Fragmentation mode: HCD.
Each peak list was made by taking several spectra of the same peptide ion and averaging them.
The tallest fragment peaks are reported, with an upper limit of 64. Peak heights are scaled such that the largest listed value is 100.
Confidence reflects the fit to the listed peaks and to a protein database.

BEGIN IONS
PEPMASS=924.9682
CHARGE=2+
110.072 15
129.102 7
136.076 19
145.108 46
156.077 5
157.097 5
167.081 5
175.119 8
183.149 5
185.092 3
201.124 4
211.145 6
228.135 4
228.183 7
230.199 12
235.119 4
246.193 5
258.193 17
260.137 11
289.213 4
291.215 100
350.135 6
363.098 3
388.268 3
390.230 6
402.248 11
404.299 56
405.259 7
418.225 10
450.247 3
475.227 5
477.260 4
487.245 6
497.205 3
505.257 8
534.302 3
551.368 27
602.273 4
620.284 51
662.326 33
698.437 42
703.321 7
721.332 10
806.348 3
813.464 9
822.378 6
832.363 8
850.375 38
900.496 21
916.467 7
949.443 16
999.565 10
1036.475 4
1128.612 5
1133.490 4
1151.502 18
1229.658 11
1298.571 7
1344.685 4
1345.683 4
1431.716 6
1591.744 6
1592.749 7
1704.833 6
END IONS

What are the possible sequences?
* [iTRAQ4plex]-LC[Carbamidomethyl]SDTEVSDFFIK[iTRAQ4plex], probability 99%

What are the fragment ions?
{"y1+ +K[iTRAQ4plex]": 291.215, "y2+ +I": 404.299, "y3+ +F": 551.368, "y4+ +F": 698.437, "y5+ +D": 813.464, "y6+ +S": 900.496, "y7+ +V": 999.565, "y8+ +E": 1128.612, "y9+ +T": 1229.658, "y10+ +D": 1344.685, "y11+ +S": 1431.716, "y12+ +C[Carbamidomethyl]": 1591.744, "b1+ +[iTRAQ4plex]-L": 258.193, "b2+ +C[Carbamidomethyl]": 418.225, "b3+ +S": 505.257, "b4+ +D": 620.284, "b5+ +T": 721.332, "b6+ +E": 850.375, "b7+ +V": 949.443, "b8+ +S": 1036.475, "b9+ +D": 1151.502, "b10+ +F": 1298.571, "b3-H2O+": 487.245, "b4-H2O+": 602.273, "b5-H2O+": 703.321, "b6-H2O+": 832.363, "b9-H2O+": 1133.490, "a1+": 230.199, "a2+": 390.230, "a3+": 477.260, "a6+": 822.378, "int. SDF": 350.135, "int. C[Carbamidomethyl]SD": 363.098, "int. SDFF": 497.205, "intact tag": 145.108, "y10+ M+1": 1345.683, "y12+ M+1": 1592.749}

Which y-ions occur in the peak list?
y1, y2, y3, y4, y5, y6, y7, y8, y9, y10, y11 and y12.

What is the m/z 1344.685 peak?
m/z 1344.685 is due to y10+, that is, the last 10 residues (DTEVSDFFIK), charge 1+.